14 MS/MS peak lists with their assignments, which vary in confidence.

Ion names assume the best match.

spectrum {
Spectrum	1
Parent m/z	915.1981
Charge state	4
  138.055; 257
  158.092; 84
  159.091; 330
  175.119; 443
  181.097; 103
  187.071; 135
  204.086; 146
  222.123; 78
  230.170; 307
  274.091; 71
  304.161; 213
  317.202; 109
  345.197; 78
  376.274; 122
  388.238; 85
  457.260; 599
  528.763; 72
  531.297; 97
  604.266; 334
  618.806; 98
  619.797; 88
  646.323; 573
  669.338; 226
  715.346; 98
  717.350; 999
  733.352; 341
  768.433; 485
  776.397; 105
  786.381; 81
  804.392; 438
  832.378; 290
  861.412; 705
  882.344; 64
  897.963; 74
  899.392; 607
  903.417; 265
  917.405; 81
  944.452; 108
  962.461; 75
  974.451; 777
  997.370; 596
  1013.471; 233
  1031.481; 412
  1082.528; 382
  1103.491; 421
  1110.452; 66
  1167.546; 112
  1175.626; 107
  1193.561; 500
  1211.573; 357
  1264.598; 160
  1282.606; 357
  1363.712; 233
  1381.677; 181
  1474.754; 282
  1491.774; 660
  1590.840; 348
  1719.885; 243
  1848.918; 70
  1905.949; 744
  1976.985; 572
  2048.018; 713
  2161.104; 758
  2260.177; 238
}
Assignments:
mz,ion
158.092,y1-NH3
175.119,y1
187.071,int. GE
230.170,whole tag
317.202,a1
345.197,b1
531.297,b3
646.323,b4
715.346,b5-H2O
733.352,b5
768.433,y8
776.397,a6
786.381,b6-H2O
804.392,b6
861.412,b7
944.452,b8-H2O
962.461,b8
1031.481,b9-H3PO4
1175.626,y13-NH3
1363.712,y16
1474.754,y18-NH3
1491.774,y18
1590.840,y19
1719.885,y20
1848.918,y21
1905.949,y22
1976.985,y23
2048.018,y24
2161.104,y25
2260.177,y26
Proposed peptide: (+229.16)-DSVDSAGTS(+79.97)PTAVLAAGEEVGAGGGPGGGRPGAGTPLR
Conf.: fairly high, 95%
Alternatives: n/a
Matched intensity: 51%

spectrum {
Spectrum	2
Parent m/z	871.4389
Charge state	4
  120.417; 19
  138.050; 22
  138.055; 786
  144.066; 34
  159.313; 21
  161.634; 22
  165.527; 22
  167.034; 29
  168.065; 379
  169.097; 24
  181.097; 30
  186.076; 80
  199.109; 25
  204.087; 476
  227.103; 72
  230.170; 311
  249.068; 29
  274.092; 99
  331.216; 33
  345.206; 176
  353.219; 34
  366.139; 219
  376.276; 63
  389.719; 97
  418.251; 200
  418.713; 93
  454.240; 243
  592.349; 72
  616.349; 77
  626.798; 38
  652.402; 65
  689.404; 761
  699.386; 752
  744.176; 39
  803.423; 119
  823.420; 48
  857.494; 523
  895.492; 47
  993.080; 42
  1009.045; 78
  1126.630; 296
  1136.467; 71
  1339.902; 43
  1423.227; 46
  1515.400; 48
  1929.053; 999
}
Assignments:
mz,ion
169.097,int. PA
181.097,int. PT-H2O
199.109,int. PT
227.103,int. PE
230.170,whole tag
331.216,b1
345.206,y4 2+
376.276,y1
418.251,b2
592.349,y3
616.349,b4
689.404,y4
699.386,b5-H3PO4
803.423,int. PC(+57.02)TSK(+229.16)
857.494,y6
1126.630,y9
1929.053,y14
Proposed peptide: (+229.16)-TSPTT(+79.97)PEASATNSPC(+57.02)TSK(+229.16)PATPAPSEK(+229.16)
Conf.: medium, 70%
Alternatives: (+229.16)-TSPTTPEASATNS(+79.97)PC(+57.02)TSK(+229.16)PATPAPSEK(+229.16), very low, 10%; something unlisted, very low, 20%

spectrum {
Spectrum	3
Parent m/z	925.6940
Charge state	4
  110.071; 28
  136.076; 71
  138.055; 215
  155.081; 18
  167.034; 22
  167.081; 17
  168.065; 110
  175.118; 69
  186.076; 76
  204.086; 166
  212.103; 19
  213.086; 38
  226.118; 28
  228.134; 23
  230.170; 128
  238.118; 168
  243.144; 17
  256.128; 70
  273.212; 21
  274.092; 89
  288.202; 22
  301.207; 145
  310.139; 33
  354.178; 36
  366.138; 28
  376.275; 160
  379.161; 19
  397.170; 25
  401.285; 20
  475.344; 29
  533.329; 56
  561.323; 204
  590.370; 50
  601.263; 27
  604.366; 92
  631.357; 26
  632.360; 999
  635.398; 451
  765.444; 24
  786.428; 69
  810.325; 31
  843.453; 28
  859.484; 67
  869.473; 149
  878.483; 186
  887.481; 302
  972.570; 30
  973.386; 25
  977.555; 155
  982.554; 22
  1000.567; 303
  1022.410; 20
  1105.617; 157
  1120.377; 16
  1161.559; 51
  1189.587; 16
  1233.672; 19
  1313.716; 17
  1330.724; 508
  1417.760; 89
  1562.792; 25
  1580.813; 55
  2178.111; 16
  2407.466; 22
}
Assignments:
mz,ion
110.071,imm H
136.076,imm Y
155.081,int. PG
175.118,y1
213.086,int. PD
226.118,int. PQ
228.134,int. QV
230.170,whole tag
238.118,int. PGT-H2O
256.128,int. PGT
273.212,a1
288.202,y2
301.207,b1
310.139,int. PPD
354.178,int. PQQ
397.170,int. PPDS
401.285,y3
533.329,a3
561.323,b3
604.366,a4
632.360,b4
635.398,y5
786.428,b6
859.484,a7
869.473,b7-H2O
878.483,y7
887.481,b7
972.570,a8
977.555,y8
982.554,b8-H2O
1000.567,b8
1105.617,y9
1233.672,y10
1330.724,y11
1417.760,y12
1562.792,y13-H2O
1580.813,y13
Proposed peptide: (+229.16)-APYAPGTLPDS(+79.97)PPDSGSEAYSPQQVNEPHLLR
Conf.: medium, 70%
Alternatives: (+229.16)-APYAPGTLPDSPPDS(+79.97)GSEAYSPQQVNEPHLLR, very low, 15%; (+229.16)-APYAPGTLPDSPPDSGS(+79.97)EAYSPQQVNEPHLLR, very low, 10%

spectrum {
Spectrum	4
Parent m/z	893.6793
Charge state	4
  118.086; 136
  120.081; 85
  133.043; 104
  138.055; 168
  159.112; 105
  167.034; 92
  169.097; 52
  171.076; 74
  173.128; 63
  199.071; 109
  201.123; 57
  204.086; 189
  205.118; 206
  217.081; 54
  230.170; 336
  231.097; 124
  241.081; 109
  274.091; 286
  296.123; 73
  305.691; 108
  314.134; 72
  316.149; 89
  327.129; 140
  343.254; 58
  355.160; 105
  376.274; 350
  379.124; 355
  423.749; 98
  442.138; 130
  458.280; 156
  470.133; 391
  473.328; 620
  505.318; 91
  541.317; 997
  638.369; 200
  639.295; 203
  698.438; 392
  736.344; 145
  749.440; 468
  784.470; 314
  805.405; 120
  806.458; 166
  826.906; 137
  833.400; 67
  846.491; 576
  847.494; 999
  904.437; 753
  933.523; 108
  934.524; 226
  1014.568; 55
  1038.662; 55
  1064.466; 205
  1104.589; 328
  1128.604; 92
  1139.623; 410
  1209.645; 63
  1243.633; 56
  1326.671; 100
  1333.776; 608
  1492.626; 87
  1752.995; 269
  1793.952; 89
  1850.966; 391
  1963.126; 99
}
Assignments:
mz,ion
118.086,y1
133.043,imm C(cam)
205.118,y2
230.170,whole tag
296.123,int. PSE-H2O
314.134,int. PSE
316.149,y3-H2O
343.254,b1
458.280,b2
541.317,b3-H3PO4
638.369,b4-H3PO4
639.295,b3
736.344,b4
784.470,int. PSEIK(+229.16)
805.405,a5
806.458,b6-H3PO4
833.400,b5
904.437,b6
1064.466,b7
1492.626,b11-H2O
Proposed peptide: (+229.16)-IDT(+79.97)PPAC(+57.02)TEESIATPSEIK(+229.16)TENDTVESV
Conf.: fairly high, 90%
Alternatives: n/a
Matched intensity: 32%

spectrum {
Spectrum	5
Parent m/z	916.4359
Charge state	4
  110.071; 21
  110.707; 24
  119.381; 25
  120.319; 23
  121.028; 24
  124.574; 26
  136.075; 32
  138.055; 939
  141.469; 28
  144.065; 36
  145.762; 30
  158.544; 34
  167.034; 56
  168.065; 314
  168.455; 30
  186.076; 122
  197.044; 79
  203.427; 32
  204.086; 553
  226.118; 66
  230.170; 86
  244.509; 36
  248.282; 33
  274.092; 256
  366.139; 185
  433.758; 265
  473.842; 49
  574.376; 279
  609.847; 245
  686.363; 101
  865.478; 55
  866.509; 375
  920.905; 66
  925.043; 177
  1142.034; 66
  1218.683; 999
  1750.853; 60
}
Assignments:
mz,ion
110.071,imm H
136.075,imm Y
230.170,whole tag
433.758,y8 2+
609.847,y12 2+
866.509,y8
920.905,b15 2+
1218.683,y12
Proposed peptide: (+229.16)-TSSDS(+79.97)ALHTSVM(+15.99)NPSPQDTYPGPTPPSILPSR
Conf.: very low, 10%
Alternatives: (+229.16)-TS(+79.97)SDSALHTSVM(+15.99)NPSPQDTYPGPTPPSILPSR, very low, 10%; (+229.16)-TSS(+79.97)DSALHTSVM(+15.99)NPSPQDTYPGPTPPSILPSR, very low, 10%; (+229.16)-TSSDSALHTSVM(+15.99)NPS(+79.97)PQDTYPGPTPPSILPSR, very low, 10%; something unlisted, low, 60%

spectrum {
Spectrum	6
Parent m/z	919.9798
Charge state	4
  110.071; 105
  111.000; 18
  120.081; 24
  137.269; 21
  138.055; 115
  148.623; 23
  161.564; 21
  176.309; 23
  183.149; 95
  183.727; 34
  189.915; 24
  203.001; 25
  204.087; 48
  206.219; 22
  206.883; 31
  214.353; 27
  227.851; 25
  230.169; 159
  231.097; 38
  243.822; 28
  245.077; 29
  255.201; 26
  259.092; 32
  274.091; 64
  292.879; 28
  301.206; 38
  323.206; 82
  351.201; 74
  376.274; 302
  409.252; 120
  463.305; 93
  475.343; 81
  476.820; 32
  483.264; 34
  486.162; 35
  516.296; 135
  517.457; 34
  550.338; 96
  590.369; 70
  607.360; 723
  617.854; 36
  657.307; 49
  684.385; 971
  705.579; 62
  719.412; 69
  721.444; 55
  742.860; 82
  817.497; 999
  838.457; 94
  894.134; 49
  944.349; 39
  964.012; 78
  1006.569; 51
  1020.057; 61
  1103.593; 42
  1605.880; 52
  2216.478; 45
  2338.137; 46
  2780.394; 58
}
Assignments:
mz,ion
110.071,imm H
230.169,whole tag
301.206,b1
351.201,int. PGPV
376.274,y1
409.252,y6 2+
463.305,y2
516.296,b4
550.338,y3
607.360,y4
684.385,b6
817.497,y6
838.457,b8
1020.057,b20 2+
Proposed peptide: (+229.16)-ASAGPAPGPVVTAEGLHPSLPS(+79.97)PTGNSTPLGSSK(+229.16)
Conf.: low, 40%
Alternatives: (+229.16)-ASAGPAPGPVVTAEGLHPSLPSPTGNST(+79.97)PLGSSK(+229.16), very low, 25%; (+229.16)-ASAGPAPGPVVTAEGLHPSLPSPTGNS(+79.97)TPLGSSK(+229.16), very low, 15%; (+229.16)-ASAGPAPGPVVTAEGLHPSLPSPT(+79.97)GNSTPLGSSK(+229.16), very low, 5%

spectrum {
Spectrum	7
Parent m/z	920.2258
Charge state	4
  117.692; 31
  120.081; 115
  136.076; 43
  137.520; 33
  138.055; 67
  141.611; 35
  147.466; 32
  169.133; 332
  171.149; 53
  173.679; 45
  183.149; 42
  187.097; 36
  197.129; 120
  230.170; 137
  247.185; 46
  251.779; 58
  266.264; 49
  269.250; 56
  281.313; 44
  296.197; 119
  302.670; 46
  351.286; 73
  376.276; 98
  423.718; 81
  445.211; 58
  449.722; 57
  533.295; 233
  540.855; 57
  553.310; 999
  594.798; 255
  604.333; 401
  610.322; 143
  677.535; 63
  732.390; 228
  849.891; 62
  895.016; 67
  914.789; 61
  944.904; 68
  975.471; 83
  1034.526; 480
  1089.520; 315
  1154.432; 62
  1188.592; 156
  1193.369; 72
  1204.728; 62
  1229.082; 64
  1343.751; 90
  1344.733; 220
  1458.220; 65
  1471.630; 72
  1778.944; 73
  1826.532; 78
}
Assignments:
mz,ion
169.133,int. PV-CO
197.129,int. PV
230.170,whole tag
296.197,int. PVV
533.295,b3
553.310,y5
604.333,b4
610.322,int. PVVAEN
732.390,b5
975.471,b7
1034.526,y10-H3PO4
1089.520,b8
1188.592,b9
Proposed peptide: (+229.16)-ATMAQNENVVVQPVVAENIPVIPLSDS(+79.97)PPPSR
Conf.: medium, 75%
Alternatives: (+229.16)-ATMAQNENVVVQPVVAENIPVIPLS(+79.97)DSPPPSR, very low, 15%

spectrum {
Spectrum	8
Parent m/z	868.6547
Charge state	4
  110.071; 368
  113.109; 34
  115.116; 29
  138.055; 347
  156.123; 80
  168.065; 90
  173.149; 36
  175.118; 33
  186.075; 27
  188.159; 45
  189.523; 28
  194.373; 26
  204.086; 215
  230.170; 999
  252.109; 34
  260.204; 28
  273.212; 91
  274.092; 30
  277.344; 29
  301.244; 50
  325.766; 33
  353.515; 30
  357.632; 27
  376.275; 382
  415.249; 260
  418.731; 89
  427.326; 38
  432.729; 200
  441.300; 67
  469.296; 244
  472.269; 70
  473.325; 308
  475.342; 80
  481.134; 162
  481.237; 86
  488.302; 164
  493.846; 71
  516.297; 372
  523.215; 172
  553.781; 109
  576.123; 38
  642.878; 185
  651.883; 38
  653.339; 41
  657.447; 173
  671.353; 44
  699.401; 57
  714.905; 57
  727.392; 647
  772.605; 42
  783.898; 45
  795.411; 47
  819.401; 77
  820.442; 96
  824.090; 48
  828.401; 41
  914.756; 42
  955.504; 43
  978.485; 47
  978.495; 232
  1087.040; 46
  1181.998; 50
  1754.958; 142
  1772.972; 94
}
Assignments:
mz,ion
110.071,imm H
230.170,whole tag
252.109,int. NH
376.275,y1
415.249,b2
432.729,b6 2+
475.342,y2
481.237,b7-NH3 2+
488.302,a3
516.297,b3
553.781,b8 2+
642.878,y10-H3PO4 2+
657.447,y4-H3PO4
699.401,a5
714.905,y12-H3PO4 2+
727.392,b5
978.495,b7
Proposed peptide: (+229.16)-GQTPNHNQQDGDS(+79.97)GSLGSPSASRES(+79.97)LVK(+229.16)
Conf.: very low, 20%
Alternatives: (+229.16)-GQTPNHNQQDGDSGS(+79.97)LGSPSASRES(+79.97)LVK(+229.16), very low, 20%; (+229.16)-GQTPNHNQQDGDS(+79.97)GSLGS(+79.97)PSASRESLVK(+229.16), very low, 10%; (+229.16)-GQTPNHNQQDGDSGS(+79.97)LGS(+79.97)PSASRESLVK(+229.16), very low, 10%; something unlisted, low, 40%

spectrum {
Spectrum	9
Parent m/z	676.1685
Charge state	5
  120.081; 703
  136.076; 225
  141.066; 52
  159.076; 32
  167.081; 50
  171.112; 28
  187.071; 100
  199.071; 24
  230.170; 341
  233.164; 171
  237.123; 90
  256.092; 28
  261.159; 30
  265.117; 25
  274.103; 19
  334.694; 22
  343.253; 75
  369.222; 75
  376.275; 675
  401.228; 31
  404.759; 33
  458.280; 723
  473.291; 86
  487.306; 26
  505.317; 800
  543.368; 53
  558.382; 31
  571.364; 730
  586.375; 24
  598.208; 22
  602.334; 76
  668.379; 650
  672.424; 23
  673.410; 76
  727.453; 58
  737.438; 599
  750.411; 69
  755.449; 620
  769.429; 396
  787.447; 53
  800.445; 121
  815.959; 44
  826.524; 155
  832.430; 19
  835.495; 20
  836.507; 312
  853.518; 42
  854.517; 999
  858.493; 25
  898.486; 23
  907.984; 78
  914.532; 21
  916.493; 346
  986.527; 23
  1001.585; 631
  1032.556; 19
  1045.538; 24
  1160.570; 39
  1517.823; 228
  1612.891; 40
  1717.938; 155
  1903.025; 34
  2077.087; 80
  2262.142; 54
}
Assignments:
mz,ion
120.081,imm F
136.076,imm Y
141.066,int. SA-H2O
159.076,int. SA
171.112,int. IG
187.071,int. GE
230.170,whole tag
233.164,int. FI-CO
237.123,int. TY-CO
256.092,int. GES-H2O
261.159,int. FI
265.117,int. TY
274.103,int. GES
334.694,y3 2+
343.253,b1
376.275,y1
458.280,b2
473.291,int. K(+229.16)D
487.306,y2-H2O
505.317,y2
543.368,a3
558.382,int. SLK(+229.16)
571.364,b3
586.375,int. LK(+229.16)D
602.334,int. K(+229.16)DE
668.379,y3
672.424,int. NSLK(+229.16)
673.410,int. SLK(+229.16)D
727.453,a5
737.438,b5-H2O
750.411,y8-H2O 2+
755.449,b5
769.429,y4
815.959,y9 2+
826.524,a6
836.507,b6-H2O
854.517,b6
898.486,y5-H2O
907.984,y11-NH3 2+
916.493,y5
986.527,y13-H2O 2+
1001.585,b7
1045.538,y6
1160.570,y7
1517.823,y8
1612.891,y9-H2O
1717.938,y10
1903.025,y12
2077.087,y14
Proposed peptide: (+229.16)-IDIPSVFIGESSANSLK(+229.16)DEFTYEK(+229.16)
Conf.: high, 99%
Alternatives: n/a
Matched intensity: 95%

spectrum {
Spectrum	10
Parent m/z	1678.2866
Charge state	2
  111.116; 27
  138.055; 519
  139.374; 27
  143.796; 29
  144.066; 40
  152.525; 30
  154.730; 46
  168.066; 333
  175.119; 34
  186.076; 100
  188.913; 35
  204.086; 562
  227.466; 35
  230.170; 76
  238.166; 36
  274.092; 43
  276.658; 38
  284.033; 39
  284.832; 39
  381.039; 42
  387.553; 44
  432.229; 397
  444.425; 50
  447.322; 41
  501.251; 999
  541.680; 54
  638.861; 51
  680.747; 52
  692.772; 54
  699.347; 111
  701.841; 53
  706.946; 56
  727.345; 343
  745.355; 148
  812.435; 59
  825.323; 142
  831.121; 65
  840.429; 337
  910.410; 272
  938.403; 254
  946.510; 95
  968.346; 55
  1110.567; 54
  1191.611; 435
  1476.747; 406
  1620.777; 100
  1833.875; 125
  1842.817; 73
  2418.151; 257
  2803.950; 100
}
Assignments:
mz,ion
175.119,y1
230.170,whole tag
432.229,b2
501.251,b3-H3PO4
727.345,b5-H3PO4
825.323,b5
840.429,b6-H3PO4
910.410,a6
938.403,b6
946.510,y9
1191.611,y12
1476.747,y15
2418.151,y25
Proposed peptide: (+229.16)-SDS(+79.97)PEIPFQAAAGPSDGLDASSPGNSFVGLR
Conf.: fairly high, 90%
Alternatives: n/a
Matched intensity: 55%

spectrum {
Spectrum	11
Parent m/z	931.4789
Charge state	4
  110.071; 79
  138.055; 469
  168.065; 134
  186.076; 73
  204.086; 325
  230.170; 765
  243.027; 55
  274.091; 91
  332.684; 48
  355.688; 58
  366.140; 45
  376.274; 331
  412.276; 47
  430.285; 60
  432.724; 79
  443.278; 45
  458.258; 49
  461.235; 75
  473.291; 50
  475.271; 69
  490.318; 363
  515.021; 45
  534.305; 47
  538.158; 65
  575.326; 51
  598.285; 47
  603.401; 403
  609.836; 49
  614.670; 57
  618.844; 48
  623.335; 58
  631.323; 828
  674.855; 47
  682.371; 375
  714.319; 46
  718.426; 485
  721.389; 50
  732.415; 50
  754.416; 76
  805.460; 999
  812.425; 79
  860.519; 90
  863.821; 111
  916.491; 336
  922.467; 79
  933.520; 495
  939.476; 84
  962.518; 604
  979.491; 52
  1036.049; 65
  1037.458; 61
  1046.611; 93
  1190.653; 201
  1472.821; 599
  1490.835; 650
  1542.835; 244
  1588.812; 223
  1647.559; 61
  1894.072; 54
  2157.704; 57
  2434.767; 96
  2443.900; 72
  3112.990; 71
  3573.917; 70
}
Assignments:
mz,ion
230.170,whole tag
376.274,y1
458.258,y6-H2O 2+
473.291,y2-NH3
475.271,b3
490.318,y2
598.285,int. PGSQLD
603.401,y3
631.323,b5-H3PO4
718.426,y4
805.460,y5
916.491,y6-NH3
933.520,y6
939.476,b9-H3PO4
979.491,b16 2+
1037.458,b9
1046.611,y7
1190.653,y9
1490.835,b12-H3PO4
1588.812,b12
Proposed peptide: (+229.16)-TGSSS(+79.97)PPGGPPK(+229.16)PGSQLDSM(+15.99)LGSLQSDLNK(+229.16)
Conf.: medium, 70%
Alternatives: (+229.16)-TGSS(+79.97)SPPGGPPK(+229.16)PGSQLDSM(+15.99)LGSLQSDLNK(+229.16), very low, 30%

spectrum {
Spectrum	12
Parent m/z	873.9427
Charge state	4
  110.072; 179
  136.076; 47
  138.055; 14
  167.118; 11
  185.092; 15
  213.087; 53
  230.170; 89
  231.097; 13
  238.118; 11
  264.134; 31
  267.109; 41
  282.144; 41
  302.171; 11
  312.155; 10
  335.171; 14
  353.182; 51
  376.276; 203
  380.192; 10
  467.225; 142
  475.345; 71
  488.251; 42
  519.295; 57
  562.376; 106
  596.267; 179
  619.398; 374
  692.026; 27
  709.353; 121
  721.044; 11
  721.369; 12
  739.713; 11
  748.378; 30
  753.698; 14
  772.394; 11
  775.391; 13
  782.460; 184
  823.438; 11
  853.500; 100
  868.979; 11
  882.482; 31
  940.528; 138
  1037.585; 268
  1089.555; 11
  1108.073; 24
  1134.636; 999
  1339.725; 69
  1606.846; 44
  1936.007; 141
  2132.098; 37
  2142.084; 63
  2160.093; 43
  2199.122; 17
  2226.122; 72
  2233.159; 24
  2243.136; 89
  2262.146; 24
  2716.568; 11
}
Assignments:
mz,ion
110.072,imm H
136.076,imm Y
185.092,int. PS
213.087,b2-H2O
230.170,whole tag
231.097,b2
264.134,int. PPS-H2O
267.109,int. HE
282.144,int. PPS
302.171,a3
312.155,b3-H2O
353.182,int. PPSA
376.276,y1
380.192,int. HEI
467.225,b4
475.345,y2
519.295,y8 2+
562.376,y3
596.267,b5
619.398,y4
709.353,b6
782.460,y5
853.500,y6
882.482,b13-H3PO4 2+
940.528,y7
1037.585,y8
1134.636,y9
1339.725,b9
1936.007,b15-H3PO4
2160.093,b17-H3PO4
Proposed peptide: (+42.01)-STVHEILC(+57.02)K(+229.16)LS(+79.97)LEGDHSTPPSAYGSVK(+229.16)
Conf.: fairly high, 95%
Alternatives: n/a
Matched intensity: 85%

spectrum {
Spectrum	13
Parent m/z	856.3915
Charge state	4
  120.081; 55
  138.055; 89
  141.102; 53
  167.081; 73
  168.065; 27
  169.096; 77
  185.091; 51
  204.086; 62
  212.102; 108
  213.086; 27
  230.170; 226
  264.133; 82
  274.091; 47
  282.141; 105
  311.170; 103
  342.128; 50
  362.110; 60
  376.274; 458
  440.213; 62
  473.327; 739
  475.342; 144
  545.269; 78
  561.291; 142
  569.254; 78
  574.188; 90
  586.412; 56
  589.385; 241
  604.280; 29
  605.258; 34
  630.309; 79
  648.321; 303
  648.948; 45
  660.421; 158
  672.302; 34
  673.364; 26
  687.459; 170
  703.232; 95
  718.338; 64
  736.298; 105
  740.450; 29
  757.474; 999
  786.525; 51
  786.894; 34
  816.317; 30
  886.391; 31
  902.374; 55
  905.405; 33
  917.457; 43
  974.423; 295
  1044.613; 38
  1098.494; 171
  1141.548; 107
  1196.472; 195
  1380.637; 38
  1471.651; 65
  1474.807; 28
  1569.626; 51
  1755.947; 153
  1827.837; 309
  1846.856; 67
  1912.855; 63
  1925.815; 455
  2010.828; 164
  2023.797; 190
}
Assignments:
mz,ion
230.170,whole tag
342.128,int. PDE
362.110,int. PPS(+79.97)
376.274,y1
475.342,y2
561.291,b3
589.385,y3
630.309,b4-H2O
648.321,b4
660.421,y4
740.450,y5-NH3
757.474,y5
905.405,b6
974.423,b7-H3PO4
1471.651,b12-H3PO4
1474.807,y12-H2O
1569.626,b12
1755.947,y15-H3PO4
Proposed peptide: (+229.16)-MAESPC(+57.02)S(+79.97)PSGQQPPS(+79.97)PPSPDELPANVK(+229.16)
Conf.: medium, 70%
Alternatives: (+229.16)-MAESPC(+57.02)S(+79.97)PSGQQPPSPPS(+79.97)PDELPANVK(+229.16), very low, 10%; something unlisted, very low, 20%

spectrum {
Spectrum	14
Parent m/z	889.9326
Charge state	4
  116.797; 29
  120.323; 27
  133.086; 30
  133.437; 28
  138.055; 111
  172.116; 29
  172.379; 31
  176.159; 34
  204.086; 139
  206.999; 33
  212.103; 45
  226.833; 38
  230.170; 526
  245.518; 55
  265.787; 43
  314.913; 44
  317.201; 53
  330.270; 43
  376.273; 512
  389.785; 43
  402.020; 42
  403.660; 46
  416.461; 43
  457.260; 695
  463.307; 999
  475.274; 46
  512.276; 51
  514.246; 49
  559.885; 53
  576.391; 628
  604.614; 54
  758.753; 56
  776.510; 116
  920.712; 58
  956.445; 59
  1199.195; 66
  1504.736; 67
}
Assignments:
mz,ion
230.170,whole tag
317.201,b1
376.273,y1
457.260,b3-H3PO4
463.307,y2
576.391,y3
776.510,y5
Proposed peptide: (+229.16)-SGT(+79.97)PTQDEM(+15.99)MDK(+229.16)PTSSSVDTMSLLSK(+229.16)
Conf.: very low, 20%
Alternatives: (+229.16)-SGTPT(+79.97)QDEMMDK(+229.16)PTSSSVDTM(+15.99)SLLSK(+229.16), very low, 15%; (+229.16)-SGTPT(+79.97)QDEM(+15.99)MDK(+229.16)PTSSSVDTMSLLSK(+229.16), very low, 10%; (+229.16)-SGTPT(+79.97)QDEMM(+15.99)DK(+229.16)PTSSSVDTMSLLSK(+229.16), very low, 10%; something unlisted, low, 45%

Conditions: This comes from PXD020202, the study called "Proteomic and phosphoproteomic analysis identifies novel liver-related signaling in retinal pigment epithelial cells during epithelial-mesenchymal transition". Sample organism: Homo sapiens. Peptides were produced with trypsin as the protease. The data come from Q Exactive. Fragment m/z values are singly charged equivalents where a charge could be assigned, and as recorded otherwise.